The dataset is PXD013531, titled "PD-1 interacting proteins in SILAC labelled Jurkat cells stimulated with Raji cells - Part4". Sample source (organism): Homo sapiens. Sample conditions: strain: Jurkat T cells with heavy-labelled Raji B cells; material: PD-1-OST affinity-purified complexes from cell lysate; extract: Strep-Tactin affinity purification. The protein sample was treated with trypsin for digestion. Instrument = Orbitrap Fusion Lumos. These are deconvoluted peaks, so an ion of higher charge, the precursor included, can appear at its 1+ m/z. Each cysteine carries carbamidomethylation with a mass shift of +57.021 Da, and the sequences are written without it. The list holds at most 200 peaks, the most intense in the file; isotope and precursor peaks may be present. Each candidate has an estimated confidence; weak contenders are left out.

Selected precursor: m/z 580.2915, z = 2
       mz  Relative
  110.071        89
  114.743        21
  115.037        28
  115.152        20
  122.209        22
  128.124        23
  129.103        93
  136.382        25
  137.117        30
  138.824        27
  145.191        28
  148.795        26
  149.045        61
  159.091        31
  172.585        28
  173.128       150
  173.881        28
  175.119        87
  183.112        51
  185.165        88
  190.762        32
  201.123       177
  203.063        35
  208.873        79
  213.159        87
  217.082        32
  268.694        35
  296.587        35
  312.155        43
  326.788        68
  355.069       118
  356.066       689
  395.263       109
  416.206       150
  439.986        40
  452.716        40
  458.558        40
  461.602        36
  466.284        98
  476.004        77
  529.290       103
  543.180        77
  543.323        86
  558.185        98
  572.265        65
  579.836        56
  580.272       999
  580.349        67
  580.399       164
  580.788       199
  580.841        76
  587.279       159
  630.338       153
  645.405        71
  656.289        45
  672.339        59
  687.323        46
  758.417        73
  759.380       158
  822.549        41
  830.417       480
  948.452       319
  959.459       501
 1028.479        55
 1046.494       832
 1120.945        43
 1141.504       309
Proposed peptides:
1) ISEAETLCTK[+8.0142], probability 0.99
Modifications: a heavy SILAC label on K10 | Precursor mass error: +0.2 ppm | Matched intensity: 35% | Bonds covered: 7 of 9 | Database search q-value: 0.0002 | Protein match: Superkiller complex protein 3 (SKIC3, Q6PGP7) | Order not fixed by the main ion series: C8-K10
Ions assigned: 137.117 y1-H2O, 173.128 a2, 183.112 b2-H2O, 201.123 b2, 217.082 internal SE, 312.155 b3-H2O, 416.206 y3, 529.290 y4, 630.338 y5, 759.380 y6, 830.417 y7, 959.459 y8, 1028.479 y9-H2O, 1046.494 y9